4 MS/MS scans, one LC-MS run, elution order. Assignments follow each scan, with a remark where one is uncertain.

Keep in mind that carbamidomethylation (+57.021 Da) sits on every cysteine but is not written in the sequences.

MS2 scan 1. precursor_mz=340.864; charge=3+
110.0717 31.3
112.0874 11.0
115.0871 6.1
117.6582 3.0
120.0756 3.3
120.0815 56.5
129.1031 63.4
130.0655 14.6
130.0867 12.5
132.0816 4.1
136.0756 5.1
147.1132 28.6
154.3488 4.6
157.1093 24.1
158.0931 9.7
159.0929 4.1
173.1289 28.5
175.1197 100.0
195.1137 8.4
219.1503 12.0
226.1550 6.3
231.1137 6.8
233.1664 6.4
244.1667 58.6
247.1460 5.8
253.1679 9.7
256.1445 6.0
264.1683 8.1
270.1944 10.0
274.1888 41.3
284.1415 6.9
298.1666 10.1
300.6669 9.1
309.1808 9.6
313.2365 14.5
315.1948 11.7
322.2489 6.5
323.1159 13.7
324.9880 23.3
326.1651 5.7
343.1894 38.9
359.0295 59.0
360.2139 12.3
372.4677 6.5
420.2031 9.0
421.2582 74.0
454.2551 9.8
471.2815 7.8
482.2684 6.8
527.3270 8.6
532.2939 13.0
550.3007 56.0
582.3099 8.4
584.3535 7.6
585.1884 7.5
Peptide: RWKEFVR, probability 99%
Fragment matches: 175.1197 = y1 | 421.2582 = y3 | 120.0815 = immonium F | 550.3007 = y4 | 274.1888 = y2 | 343.1894 = b2 | 157.1093 = y1-H2O | 532.2939 = y4-H2O | 219.1503 = int FV-CO | 315.1948 = a2 | 112.0874 = immonium R-NH3 | 454.2551 = b3-NH3 | 158.0931 = y1-NH3 | 300.6669 = b4++ | 471.2815 = b3 | 247.1460 = int FV | 326.1651 = b2-NH3 | 159.0929 = immonium W

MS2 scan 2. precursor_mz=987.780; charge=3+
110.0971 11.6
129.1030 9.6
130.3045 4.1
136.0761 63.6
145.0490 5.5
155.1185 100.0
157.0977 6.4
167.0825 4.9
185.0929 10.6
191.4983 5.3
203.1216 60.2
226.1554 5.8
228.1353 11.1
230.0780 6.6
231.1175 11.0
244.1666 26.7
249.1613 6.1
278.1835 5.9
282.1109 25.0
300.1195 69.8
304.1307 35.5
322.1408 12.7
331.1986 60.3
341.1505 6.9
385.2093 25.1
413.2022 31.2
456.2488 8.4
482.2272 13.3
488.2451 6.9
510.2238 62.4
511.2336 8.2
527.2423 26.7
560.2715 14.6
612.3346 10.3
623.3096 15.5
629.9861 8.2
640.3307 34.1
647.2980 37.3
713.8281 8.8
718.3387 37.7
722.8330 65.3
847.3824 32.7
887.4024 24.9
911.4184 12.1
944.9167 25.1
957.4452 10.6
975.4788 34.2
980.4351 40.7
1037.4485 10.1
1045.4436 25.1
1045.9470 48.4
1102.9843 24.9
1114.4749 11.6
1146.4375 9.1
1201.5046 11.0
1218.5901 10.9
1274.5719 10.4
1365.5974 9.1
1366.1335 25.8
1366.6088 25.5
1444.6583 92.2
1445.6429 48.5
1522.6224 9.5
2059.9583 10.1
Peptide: VMPSDLN[Deamidated]LMADNSQPENEKEASGGDSPK, probability 45% or VMPSDLNLMADNSQPENEKEASGGDSPK via the M+1 peak, probability 40%
Either deamidation, or the instrument picked a heavier isotope.
Fragment matches for the leading candidate: 1444.6583 = y14 | 300.1195 = int PSD | 722.8330 = y14++ | 331.1986 = y3 | 203.1216 = a2 | 1045.9470 = y20++ | 980.4351 = y19++ | 718.3387 = y8 | 647.2980 = y7 | 975.4788 = y10 | 847.3824 = y9 | 413.2022 = int PSDL | 244.1666 = y2 | 944.9167 = y18++ | 282.1109 = int PSD-H2O | 887.4024 = y17++ | 560.2715 = y6 | 231.1175 = b2 | 185.0929 = int PS | 1037.4485 = y20-NH3++ | 129.1030 = y1-H2O | 713.8281 = y14-H2O++ | 488.2451 = y10++ | 230.0780 = int DN | 157.0977 = y3-H2O++ | 226.1554 = y2-H2O | 167.0825 = int PS-H2O

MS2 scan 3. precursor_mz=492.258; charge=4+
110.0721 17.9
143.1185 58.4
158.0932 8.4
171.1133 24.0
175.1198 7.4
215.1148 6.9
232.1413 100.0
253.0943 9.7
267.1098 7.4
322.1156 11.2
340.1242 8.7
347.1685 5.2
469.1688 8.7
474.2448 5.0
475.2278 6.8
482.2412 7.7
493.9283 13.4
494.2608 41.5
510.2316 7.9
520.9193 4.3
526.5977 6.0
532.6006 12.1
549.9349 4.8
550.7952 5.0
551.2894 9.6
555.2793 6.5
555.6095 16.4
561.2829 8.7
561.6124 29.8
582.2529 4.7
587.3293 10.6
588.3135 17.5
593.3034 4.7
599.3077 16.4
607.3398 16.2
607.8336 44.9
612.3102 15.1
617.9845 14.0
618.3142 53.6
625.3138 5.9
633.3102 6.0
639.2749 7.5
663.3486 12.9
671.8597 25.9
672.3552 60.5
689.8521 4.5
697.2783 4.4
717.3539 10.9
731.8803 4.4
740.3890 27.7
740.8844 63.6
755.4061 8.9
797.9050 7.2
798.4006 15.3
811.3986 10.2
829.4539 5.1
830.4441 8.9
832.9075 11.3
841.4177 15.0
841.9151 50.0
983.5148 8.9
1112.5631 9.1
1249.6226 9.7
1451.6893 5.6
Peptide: LGLSDHEIDRLELQN[Deamidated]GR, probability 99%
Fragment matches: 232.1413 = y2 | 740.8844 = y12++ | 672.3552 = y11++ | 143.1185 = a2 | 618.3142 = y16+++ | 841.9151 = y14++ | 607.8336 = y10++ | 494.2608 = y12+++ | 561.6124 = y14+++ | 171.1133 = b2 | 110.0721 = immonium H | 588.3135 = y5 | 599.3077 = y15+++ | 798.4006 = y13++ | 663.3486 = y11-H2O++ | 532.6006 = y13+++ | 832.9075 = y14-H2O++ | 717.3539 = y6 | 253.0943 = int DH | 551.2894 = y9++ | 983.5148 = prec++ | 830.4441 = y7 | 469.1688 = int SDHE | 158.0932 = y1-NH3 | 267.1098 = int HE | 175.1198 = y1 | 215.1148 = y2-NH3 | 475.2278 = y4 | 347.1685 = y3 | 689.8521 = b12++ | 731.8803 = y12-H2O++

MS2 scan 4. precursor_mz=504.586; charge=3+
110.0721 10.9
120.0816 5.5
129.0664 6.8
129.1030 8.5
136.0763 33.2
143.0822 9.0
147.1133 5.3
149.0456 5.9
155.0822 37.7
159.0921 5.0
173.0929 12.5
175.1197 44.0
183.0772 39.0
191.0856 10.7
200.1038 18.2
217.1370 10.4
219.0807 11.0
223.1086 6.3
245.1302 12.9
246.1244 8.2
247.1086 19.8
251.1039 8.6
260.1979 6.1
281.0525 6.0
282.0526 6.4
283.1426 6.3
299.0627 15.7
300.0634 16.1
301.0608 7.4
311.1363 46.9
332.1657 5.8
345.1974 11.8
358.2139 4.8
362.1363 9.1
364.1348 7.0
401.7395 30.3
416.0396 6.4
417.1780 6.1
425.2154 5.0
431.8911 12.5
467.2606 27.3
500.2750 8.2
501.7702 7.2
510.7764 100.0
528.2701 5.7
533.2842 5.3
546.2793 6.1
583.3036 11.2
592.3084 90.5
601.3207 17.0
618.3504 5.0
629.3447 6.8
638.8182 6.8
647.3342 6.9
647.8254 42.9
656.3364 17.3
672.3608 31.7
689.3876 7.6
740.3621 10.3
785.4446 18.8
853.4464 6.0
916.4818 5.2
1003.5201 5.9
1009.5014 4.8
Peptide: EAQYSMLATWRR, probability 99%
Fragment matches: 510.7764 = y8++ | 592.3084 = y9++ | 311.1363 = b3-H2O | 175.1197 = y1 | 647.8254 = y10-NH3++ | 183.0772 = b2-H2O | 136.0763 = immonium Y | 672.3608 = y5-NH3 | 401.7395 = y6++ | 467.2606 = y7++ | 785.4446 = y6-NH3 | 200.1038 = int AQ | 656.3364 = y10++ | 601.3207 = y4-NH3 | 173.0929 = a2 | 345.1974 = y5++ | 583.3036 = y9-H2O++ | 219.0807 = int SM | 191.0856 = int SM-CO | 251.1039 = int YS | 500.2750 = y3-NH3 | 689.3876 = y5 | 501.7702 = y8-H2O++ | 647.3342 = y10-H2O++ | 223.1086 = int YS-CO | 1003.5201 = y8-NH3 | 332.1657 = int SML | 916.4818 = y7-NH3 | 618.3504 = y4 | 159.0921 = immonium W

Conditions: The sample is from Homo sapiens. Proteins were digested with trypsin. Peptide fragmentation: HCD.